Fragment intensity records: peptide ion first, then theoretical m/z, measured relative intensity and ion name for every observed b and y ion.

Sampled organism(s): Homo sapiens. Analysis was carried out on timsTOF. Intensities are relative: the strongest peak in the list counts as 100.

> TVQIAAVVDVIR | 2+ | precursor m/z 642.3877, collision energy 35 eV
288.203 31 y2
329.182 59 b3
387.271 29 y3
442.266 30 b4
502.298 21 y4
513.303 23 b5
601.367 44 y5
700.435 33 y6
771.472 64 y7
842.509 95 y8
955.594 100 y9
1083.652 18 y10

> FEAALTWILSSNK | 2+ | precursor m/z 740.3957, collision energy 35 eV
261.156 37 y2
277.118 51 b2
348.155 57 b3
348.188 24 y3
419.193 57 b4
435.220 100 y4
532.277 30 b5
548.304 56 y5
633.324 95 b6
661.388 62 y6
819.404 25 b7
847.467 62 y7
932.488 27 b8
948.515 100 y8
1045.572 30 b9
1061.599 64 y9
1132.604 13 b10
1132.636 20 y10
1203.673 65 y11
1332.716 18 y12

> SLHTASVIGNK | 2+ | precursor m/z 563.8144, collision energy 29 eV
318.177 69 y3
338.182 100 b3
431.261 71 y4
439.230 59 b4
530.330 56 y5
597.299 67 b6
617.362 50 y6
688.399 52 y7
696.367 53 b7
789.446 50 y8
809.452 56 b8
866.473 45 b9
926.505 69 y9

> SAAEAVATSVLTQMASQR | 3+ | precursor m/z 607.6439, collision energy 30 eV
230.114 13 b3
303.178 14 y2
359.156 19 b4
360.677 26 y6²⁺
390.210 63 y3
411.200 27 y7²⁺
430.193 39 b5
461.247 50 y4
467.742 18 y8²⁺
517.277 27 y9²⁺
529.262 46 b6
592.287 100 y5
600.299 22 b7
646.835 57 y12²⁺
696.369 25 y13²⁺
701.346 10 b8
720.346 64 y6
731.888 25 y14²⁺
788.378 14 b9
821.393 29 y7
887.447 8 b10
934.477 56 y8
1000.531 14 b11
1033.546 11 y9
1101.579 7 b12
1120.578 5 y10
1221.626 6 y11
1292.663 5 y12

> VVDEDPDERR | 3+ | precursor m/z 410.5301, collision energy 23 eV
336.675 56 y5²⁺
458.710 51 y7²⁺
516.223 32 y8²⁺
528.236 39 b9²⁺
565.757 100 y9²⁺
655.293 21 b6
672.342 19 y5
770.320 22 b7
787.369 42 y6
916.412 23 y7
1031.439 11 y8

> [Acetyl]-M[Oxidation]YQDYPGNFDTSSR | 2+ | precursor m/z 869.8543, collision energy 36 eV
349.183 10 y3
353.117 9 b2
450.231 20 y4
481.175 15 b3
565.258 17 y5
596.202 81 b4
712.326 15 y6
759.265 48 b5
826.369 23 y7
883.390 15 y8
980.443 100 y9
1143.506 19 y10
1174.451 9 b9
1258.533 13 y11
1549.655 12 y13